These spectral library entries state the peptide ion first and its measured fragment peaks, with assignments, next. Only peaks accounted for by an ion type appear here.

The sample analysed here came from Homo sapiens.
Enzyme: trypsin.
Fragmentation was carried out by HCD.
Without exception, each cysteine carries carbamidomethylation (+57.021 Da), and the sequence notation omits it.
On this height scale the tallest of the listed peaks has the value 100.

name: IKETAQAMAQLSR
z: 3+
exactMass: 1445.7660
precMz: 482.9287
masses: [175.0898, 175.1188, 200.1028, 203.0839, 243.1457, 262.1505, 336.1890, 358.2107, 371.7078, 375.2345, 485.2828, 486.2681, 503.2930, 543.3143, 557.3060, 574.3300, 667.3459, 671.3746, 705.3696, 724.3955, 725.3874, 742.4084, 776.4059, 873.4492]
heights: [7, 12, 11, 5, 7, 12, 7, 4, 5, 29, 4, 10, 46, 7, 6, 100, 4, 11, 40, 4, 5, 27, 28, 5]
ion: ["internal AM-CO", "y1", "internal AQ", "internal AM", "y4-H2O^2+", "y2", "b6^2+", "y3-NH3", "b7^2+", "y3", "y4-H2O", "y4-NH3", "y4", "b5", "y5-NH3", "y5", "y12^2+", "b6", "y6", "b7-H2O", "b7-NH3", "b7", "y7", "b8"]
Match probability: 99%

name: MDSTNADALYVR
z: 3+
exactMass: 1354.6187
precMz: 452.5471
masses: [136.0760, 157.1340, 158.0928, 175.1194, 185.1290, 186.0879, 187.0717, 235.1445, 247.0752, 257.1611, 263.1394, 274.1877, 334.1082, 417.1437, 420.2254, 437.2519, 531.1867, 532.1699, 549.1987, 550.3361, 621.3770, 736.4002]
heights: [19, 9, 7, 40, 4, 4, 7, 16, 13, 9, 6, 24, 4, 6, 8, 100, 5, 5, 10, 43, 30, 14]
ion: ["Imm-Y", "internal AL-CO", "y1-NH3", "y1", "internal AL", "internal NA", "internal AD", "internal YV-CO", "b2", "y2-NH3", "internal YV", "y2", "b3", "b4-H2O", "y3-NH3", "y3", "b5-H2O", "b5-NH3", "b5", "y4", "y5", "y6"]
Match probability: 99%

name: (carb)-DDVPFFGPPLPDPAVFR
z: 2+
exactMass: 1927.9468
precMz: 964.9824
masses: [120.0810, 159.0400, 175.1189, 217.1335, 245.1283, 274.0670, 322.1865, 345.1405, 373.1350, 392.1970, 449.2178, 554.8101, 555.3120, 589.3455, 778.9134, 779.4178, 801.4226, 994.5366, 1011.5598, 1108.6144, 1165.6354, 1312.7073]
heights: [100, 13, 18, 29, 42, 24, 15, 16, 28, 29, 16, 40, 42, 65, 13, 21, 22, 11, 14, 46, 49, 21]
ion: ["Imm-F", "b1", "y1", "internal PF-CO", "internal PF", "b2", "y2", "a3", "b3", "internal PFF", "internal PFFG", "y10^2+", "y10^2+ M+1", "y5", "y14^2+", "y14^2+ M+1", "y7", "y9-NH3", "y9", "y10", "y11", "y12"]
Match probability: 99%

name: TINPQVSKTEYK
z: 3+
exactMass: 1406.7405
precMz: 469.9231
masses: [101.0715, 102.0554, 129.1024, 130.0864, 136.0758, 147.1127, 187.1442, 215.1390, 310.1762, 540.2886, 755.3953, 854.4605]
heights: [13, 16, 36, 11, 47, 19, 100, 24, 15, 19, 15, 13]
ion: ["Imm-Q", "Imm-E", "y1-H2O", "y1-NH3", "Imm-Y", "y1", "a2", "b2", "y2", "y9^2+", "y6", "y7"]
Match probability: 99%